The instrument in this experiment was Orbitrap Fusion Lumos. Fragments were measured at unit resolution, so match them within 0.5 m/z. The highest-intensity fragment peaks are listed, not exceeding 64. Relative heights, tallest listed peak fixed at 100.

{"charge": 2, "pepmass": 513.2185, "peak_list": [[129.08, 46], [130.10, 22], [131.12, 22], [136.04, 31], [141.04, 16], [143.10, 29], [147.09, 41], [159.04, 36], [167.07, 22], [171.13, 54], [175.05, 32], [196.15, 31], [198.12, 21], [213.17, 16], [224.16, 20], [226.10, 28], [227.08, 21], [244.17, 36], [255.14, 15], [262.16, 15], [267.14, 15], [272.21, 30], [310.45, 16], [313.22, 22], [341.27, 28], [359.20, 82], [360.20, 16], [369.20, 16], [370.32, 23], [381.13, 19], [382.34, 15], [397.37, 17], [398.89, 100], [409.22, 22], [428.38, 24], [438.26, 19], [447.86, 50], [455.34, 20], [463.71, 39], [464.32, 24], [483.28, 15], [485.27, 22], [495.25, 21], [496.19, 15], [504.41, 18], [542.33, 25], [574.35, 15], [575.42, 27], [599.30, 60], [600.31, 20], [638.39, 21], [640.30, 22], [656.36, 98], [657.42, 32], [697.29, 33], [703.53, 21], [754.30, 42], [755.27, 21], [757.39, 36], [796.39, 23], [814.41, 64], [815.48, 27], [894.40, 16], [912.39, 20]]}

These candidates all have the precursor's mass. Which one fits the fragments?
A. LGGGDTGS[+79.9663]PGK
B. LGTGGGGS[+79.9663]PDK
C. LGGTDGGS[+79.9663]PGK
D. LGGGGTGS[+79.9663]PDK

B, sequence LGTGGGGS[+79.9663]PDK. Counting the matched b and y ions gives 5 for A, 10 for B, 5 for C and 6 for D.

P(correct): 0.99
Peak identities: y1 147.09, y2 262.16, y3 359.20, y6 640.30, y7 697.29, y8 754.30, y10 912.39, b2 171.13, b3 272.21, y1-18 129.08, y5-98 485.27, y6-98 542.33, y7-98 599.30, y8-98 656.36, y9-98 757.39, y10-98 814.41, y10-18 894.40, a2 143.10, a3 244.17, y9^2 or y4-98 428.38, prec-98^2 464.32, prec-18^2 504.41, y3 iso1 360.20, y7-98 iso1 600.31, y8-98 iso1 657.42, y8 iso1 755.27, y10-98 iso1 815.48